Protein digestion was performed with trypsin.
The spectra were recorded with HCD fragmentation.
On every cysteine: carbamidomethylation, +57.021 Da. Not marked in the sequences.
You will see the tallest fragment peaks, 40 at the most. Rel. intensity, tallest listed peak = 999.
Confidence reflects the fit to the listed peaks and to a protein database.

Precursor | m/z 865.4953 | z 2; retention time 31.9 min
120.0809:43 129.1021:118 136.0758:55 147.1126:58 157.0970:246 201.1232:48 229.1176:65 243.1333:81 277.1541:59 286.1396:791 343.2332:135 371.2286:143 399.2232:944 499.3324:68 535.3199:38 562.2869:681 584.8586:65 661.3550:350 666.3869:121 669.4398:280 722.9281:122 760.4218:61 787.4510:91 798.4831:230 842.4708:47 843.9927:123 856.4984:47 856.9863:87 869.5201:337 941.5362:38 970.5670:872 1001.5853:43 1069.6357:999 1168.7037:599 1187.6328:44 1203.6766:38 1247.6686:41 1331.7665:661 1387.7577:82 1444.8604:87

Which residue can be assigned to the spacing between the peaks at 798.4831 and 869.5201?
The gap is 71.0370, which matches alanine (A), residue mass 71.0371.

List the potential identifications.
(+43.01)-LEIYVVTAEGLRPVK
Chance of being right: 99%
Also possible: -

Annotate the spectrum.
147.1126 is y1, 343.2332 is y3, 499.3324 is y4, 669.4398 is y6, 798.4831 is y7, 869.5201 is y8, 970.5670 is y9, 1069.6357 is y10, 535.3199 is y10^2, 1168.7037 is y11, 584.8586 is y11^2, 1331.7665 is y12, 666.3869 is y12^2, 1444.8604 is y13, 722.9281 is y13^2, 787.4510 is y14^2, 157.0970 is b1, 286.1396 is b2, 399.2232 is b3, 562.2869 is b4, 661.3550 is b5, 760.4218 is b6, 1387.7577 is b12, 129.1021 is a1, 371.2286 is a3, 856.9863 is precursor-17^2, 201.1232 is int VT, 243.1333 is int EI, 277.1541 is int IY, 136.0758 is immonium Y